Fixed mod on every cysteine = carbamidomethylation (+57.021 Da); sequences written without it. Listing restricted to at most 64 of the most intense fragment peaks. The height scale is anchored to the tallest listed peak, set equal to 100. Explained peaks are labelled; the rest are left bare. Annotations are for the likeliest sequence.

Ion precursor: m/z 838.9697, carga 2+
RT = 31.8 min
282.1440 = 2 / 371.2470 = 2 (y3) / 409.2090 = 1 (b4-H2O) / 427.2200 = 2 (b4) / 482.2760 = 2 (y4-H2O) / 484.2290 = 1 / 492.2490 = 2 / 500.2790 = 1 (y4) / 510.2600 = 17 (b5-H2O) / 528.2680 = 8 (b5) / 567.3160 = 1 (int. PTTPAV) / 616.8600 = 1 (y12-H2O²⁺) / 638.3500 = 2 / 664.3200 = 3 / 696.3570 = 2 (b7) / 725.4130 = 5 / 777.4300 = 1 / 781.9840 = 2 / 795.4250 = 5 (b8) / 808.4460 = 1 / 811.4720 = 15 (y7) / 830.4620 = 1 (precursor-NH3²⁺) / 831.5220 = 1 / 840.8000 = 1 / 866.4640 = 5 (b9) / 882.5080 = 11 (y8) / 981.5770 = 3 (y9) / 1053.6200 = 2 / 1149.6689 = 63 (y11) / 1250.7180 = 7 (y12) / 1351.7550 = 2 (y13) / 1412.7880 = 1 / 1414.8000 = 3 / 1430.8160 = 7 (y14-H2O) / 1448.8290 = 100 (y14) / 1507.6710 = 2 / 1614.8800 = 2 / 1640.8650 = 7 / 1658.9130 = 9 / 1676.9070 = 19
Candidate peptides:
  DLPTTPAVAPTLEPVR	very high
Theoretical neutral mass: 1675.9145 Da; Error: +6.2 ppm; Observed mass: 1675.925 Da; Specificity: one end was not made by the enzyme

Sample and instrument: Material from Phytophthora nicotianae was analysed. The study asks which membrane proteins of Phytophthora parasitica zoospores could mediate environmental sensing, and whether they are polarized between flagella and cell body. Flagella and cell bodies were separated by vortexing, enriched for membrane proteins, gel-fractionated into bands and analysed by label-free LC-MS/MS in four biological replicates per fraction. Sample conditions: material: zoospore flagella membrane fraction; time: zoospore stage; medium: V8 liquid medium, then 2% water agar for 7 days, zoospores released in water; extract: membrane-enriched (Mem-PER), SDS-PAGE gel band in-gel tryptic digest. Digestion: trypsin. The instrument was timsTOF Pro.